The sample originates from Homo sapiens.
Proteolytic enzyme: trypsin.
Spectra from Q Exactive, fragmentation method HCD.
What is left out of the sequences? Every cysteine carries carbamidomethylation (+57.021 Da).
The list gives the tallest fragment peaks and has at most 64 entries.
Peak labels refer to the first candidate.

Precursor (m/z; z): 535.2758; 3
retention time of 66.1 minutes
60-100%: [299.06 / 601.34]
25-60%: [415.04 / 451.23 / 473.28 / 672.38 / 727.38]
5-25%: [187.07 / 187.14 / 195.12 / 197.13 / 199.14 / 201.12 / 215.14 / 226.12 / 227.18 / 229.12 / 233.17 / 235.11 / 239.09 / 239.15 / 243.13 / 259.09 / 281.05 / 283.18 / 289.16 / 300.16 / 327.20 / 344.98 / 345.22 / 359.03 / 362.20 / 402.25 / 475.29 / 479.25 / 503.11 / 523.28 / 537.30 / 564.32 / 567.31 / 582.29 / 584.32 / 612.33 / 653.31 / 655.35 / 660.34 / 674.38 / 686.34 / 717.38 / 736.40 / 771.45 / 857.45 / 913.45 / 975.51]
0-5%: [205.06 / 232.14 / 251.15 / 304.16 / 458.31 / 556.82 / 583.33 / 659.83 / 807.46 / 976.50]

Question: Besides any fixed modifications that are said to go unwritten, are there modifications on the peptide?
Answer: Yes, specifically oxidation on M8.

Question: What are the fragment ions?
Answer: {"289.16": "y2", "300.16": "b3", "402.25": "y3", "451.23": "y8-NH3^2", "473.28": "y4", "584.32": "y5-NH3", "601.34": "y5", "655.35": "y6-NH3", "672.38": "y6", "686.34": "b7", "771.45": "y7", "975.51": "y9"}

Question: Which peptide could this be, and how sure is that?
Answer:
- GLEESLGM(ox)VAQALNR (confidence 0.99)

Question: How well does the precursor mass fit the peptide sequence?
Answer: Against the calculated m/z of 535.2751, the error is +1.3 ppm.

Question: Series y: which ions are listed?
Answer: y2, y3, y4, y5, y6, y7 and y9.

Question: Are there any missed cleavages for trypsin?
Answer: Missed cleavages: none.